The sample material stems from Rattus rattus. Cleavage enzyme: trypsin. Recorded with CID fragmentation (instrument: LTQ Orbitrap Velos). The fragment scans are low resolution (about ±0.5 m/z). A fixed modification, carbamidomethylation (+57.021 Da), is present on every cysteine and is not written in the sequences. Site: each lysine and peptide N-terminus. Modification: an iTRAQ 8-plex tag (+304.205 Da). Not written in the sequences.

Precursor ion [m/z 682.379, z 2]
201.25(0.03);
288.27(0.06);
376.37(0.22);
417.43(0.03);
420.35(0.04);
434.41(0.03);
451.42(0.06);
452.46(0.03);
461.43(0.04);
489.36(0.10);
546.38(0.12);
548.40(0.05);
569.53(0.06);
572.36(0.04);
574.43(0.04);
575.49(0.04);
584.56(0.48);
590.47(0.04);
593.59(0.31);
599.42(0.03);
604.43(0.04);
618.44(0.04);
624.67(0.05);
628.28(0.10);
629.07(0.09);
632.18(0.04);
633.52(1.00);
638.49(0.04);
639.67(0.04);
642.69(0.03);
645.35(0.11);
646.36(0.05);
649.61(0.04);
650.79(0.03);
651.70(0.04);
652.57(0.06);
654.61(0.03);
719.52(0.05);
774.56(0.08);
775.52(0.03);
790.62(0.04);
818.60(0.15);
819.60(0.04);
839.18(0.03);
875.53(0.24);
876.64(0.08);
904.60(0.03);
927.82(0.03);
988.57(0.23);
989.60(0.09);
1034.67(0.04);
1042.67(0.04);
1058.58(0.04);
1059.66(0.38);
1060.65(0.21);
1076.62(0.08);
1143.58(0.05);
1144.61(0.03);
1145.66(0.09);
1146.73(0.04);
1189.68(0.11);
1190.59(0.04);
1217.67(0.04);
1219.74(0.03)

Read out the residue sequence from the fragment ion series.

The precursor, m/z 682.379 with charge state 2+, has neutral mass 1362.743 Da.

Start at 19.018 (water plus a proton) and follow the y series from the C-terminus:
y? 574.43: +555.41 = a stretch of undetermined residues
y? 645.35: +70.92 = A
y? 774.56: +129.21 = E
y? 875.53: +100.97 = T
y? 988.57: +113.04 = L/I
MH+ minus the last y ion: 375.18 = A with the terminal +304.21

b series | from N-terminus | start H+ (1.007):
b1 376.37: +375.36 = A with the terminal +304.21
b2 489.36: +112.99 = L/I
b3 590.47: +101.11 = T
b4 719.52: +129.05 = E
b5 790.62: +71.10 = A
b6 904.60: +113.98 = N
b? 1189.68: +285.08 = a gap that fits E + R, or V + W (order open)
Last b ion to whole peptide (MH+, less water): 156.06 = R

These steps get as far as ALTEAN[285.08]R, leaving the gaps open. Any L could be I.

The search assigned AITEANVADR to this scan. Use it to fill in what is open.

Gap 285.08 -> VAD (285.132)
The peptide's calculated mass is 1362.741 Da.

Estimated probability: 99%
Annotated peaks:
- b1+, 376.37
- a2+, 461.43
- b2+, 489.36
- b3-H2O+, 572.36
- y5+, 574.43
- b3+, 590.47
- y6-NH3+, 628.28
- y6+, 645.35
- y6+ iso1, 646.36
- b4+, 719.52
- y7+, 774.56
- y7+ iso1, 775.52
- b5+, 790.62
- y8+, 875.53
- b6+, 904.60
- y9+, 988.57
- y9+ iso1, 989.60
- b9+, 1189.68
- b9+ iso1, 1190.59